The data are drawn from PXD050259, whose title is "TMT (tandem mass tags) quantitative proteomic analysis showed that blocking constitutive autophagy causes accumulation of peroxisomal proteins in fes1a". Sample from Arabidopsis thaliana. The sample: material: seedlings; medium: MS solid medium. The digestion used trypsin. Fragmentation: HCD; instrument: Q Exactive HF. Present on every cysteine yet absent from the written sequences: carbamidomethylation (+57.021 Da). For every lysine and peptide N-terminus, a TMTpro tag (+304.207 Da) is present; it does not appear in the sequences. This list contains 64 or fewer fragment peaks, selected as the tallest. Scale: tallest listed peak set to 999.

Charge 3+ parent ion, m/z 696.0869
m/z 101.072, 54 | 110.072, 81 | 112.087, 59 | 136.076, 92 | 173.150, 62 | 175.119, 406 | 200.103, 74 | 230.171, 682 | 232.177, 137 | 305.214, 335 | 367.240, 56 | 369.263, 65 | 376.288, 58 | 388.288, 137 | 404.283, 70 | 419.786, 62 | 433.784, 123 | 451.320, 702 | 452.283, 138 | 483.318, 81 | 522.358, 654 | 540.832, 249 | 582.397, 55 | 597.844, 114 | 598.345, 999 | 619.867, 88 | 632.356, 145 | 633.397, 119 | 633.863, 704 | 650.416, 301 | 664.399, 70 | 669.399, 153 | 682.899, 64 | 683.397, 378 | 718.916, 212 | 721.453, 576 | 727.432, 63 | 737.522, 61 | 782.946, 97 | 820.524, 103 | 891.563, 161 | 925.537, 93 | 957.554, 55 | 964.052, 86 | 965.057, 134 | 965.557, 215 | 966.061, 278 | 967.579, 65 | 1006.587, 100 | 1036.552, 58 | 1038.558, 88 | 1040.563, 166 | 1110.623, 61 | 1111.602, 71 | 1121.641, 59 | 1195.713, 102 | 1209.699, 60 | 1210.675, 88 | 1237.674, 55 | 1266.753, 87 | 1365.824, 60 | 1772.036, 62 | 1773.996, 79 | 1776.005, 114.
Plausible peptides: {"KEVDDAVAQAK": "90%"}
Molecular formula: C73[13C]21H159N17[15N]6O28
Bond coverage: 10 of 10
Neutral mass: 2085.239 Da
Stretches of unproven order: none
Ions assigned:
b5^2	598.345
b6^2	633.863
y1	451.320
y2	522.358
y4	721.453
b7^2	683.397
whole tag	305.214
y3	650.416
b4^2	540.832
b8^2	718.916
y6	891.563
b2^2	433.784
y3-17	633.397
y5	820.524
y7	1006.587
b9^2	782.946
b3^2	483.318
int. AQ	200.103
b1^2	369.263
b1	737.522
Imm-Q	101.072